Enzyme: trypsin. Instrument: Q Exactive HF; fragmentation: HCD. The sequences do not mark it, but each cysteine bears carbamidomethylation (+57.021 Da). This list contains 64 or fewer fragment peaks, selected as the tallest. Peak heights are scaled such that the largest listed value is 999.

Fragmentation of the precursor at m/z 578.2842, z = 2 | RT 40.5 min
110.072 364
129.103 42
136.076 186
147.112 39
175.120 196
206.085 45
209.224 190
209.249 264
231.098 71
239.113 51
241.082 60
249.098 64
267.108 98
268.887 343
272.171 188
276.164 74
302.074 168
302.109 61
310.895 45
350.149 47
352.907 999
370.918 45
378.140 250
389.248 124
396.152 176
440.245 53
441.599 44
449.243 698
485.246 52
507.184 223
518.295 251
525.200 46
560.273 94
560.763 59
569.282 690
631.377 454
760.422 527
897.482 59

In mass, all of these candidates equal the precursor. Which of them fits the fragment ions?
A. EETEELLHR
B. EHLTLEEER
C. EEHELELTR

Result: C, EEHELELTR. Matched b and y fragment ions: 3 for A, 2 for B and 10 for C.

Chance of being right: 0.99
Fragment annotation:
- 110.07: immonium H
- 175.12: y1
- 231.10: a2
- 239.11: EH-CO internal
- 241.08: b2-H2O
- 249.10: EH-H2O internal
- 267.11: EH internal
- 276.16: y2
- 378.14: b3-H2O
- 389.25: y3
- 396.15: b3
- 440.25: y7-H2O++
- 449.24: y7++
- 507.18: b4-H2O
- 518.30: y4
- 525.20: b4
- 569.28: precursor-H2O++
- 631.38: y5
- 760.42: y6
- 897.48: y7